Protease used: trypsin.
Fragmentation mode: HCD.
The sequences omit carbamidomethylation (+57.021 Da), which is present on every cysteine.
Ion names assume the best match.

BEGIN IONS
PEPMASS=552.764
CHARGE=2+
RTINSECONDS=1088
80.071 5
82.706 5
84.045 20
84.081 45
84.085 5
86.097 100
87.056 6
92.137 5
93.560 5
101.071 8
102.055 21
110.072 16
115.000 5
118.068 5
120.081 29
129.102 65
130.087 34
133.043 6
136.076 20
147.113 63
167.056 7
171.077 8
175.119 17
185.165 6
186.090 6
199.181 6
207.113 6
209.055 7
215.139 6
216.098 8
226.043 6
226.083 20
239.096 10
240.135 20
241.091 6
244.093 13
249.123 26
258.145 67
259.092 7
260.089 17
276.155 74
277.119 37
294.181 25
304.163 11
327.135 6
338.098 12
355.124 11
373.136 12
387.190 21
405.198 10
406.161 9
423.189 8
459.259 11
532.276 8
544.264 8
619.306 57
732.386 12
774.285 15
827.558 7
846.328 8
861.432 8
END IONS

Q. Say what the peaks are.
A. 175.119 [y1+ +R], 304.163 [y2+ +E], 532.276 [y4+ +VE], 619.306 [y5+ +S], 732.386 [y6+ +I], 861.432 [y7+ +E], 244.093 [b2+ +EN], 373.136 [b3+ +E], 226.083 [b2-H2O+], 355.124 [b3-H2O+], 102.055 [a1+], 216.098 [a2+], 84.045 [immonium E-H2O], 86.097 [immonium L/I], 87.056 [immonium N]

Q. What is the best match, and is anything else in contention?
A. ENEISVEER (0.99)

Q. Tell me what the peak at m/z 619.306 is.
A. Assignment for m/z 619.306: y5+, i.e. the last 5 residues (SVEER), charge 1+.

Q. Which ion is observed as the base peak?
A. The identity of the m/z 86.097 peak is immonium L/I: the immonium ion of leucine or isoleucine.

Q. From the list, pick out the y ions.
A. y1, y2, y4, y5, y6 and y7.

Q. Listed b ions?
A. b2 and b3.